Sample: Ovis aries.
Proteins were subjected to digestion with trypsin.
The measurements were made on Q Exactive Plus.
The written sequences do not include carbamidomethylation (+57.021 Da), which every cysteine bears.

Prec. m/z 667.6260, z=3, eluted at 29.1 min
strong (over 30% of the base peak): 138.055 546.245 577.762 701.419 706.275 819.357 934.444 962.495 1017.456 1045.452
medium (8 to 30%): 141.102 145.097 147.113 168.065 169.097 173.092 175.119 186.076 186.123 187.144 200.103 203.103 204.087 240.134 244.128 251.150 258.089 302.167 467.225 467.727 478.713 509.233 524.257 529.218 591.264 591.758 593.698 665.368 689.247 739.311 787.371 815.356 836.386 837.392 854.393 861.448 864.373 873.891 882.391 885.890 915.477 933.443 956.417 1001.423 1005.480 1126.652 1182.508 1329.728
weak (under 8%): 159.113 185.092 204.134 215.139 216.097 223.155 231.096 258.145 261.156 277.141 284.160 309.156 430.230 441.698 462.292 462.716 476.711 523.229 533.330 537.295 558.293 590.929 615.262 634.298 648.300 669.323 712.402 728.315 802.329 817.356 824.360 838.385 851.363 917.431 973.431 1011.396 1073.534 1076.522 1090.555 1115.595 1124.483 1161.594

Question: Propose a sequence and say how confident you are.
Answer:
* TEHRPCTYHLCPCNR (0.99)

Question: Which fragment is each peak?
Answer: y1 = 175.119; a2 = 203.103; b2 = 231.096; b7^2 = 441.698; y7^2 = 478.713; b8^2 = 523.229; b4 = 524.257; y4-NH3 = 529.218; y4 = 546.245; y13^3 = 590.929; y13^3 isotope = 591.264; b9^2 = 591.758; b10^2 = 648.300; y5-NH3 = 689.247; y5 = 706.275; b11^2 = 728.315; y11^2 = 739.311; y6-NH3 = 802.329; y12^2 = 817.356; y6 = 819.357; a7 = 854.393; b7-H2O = 864.373; b7 = 882.391; y13^2 = 885.890; y7 = 956.417; a8 = 1017.456; b8 = 1045.452; b9 = 1182.508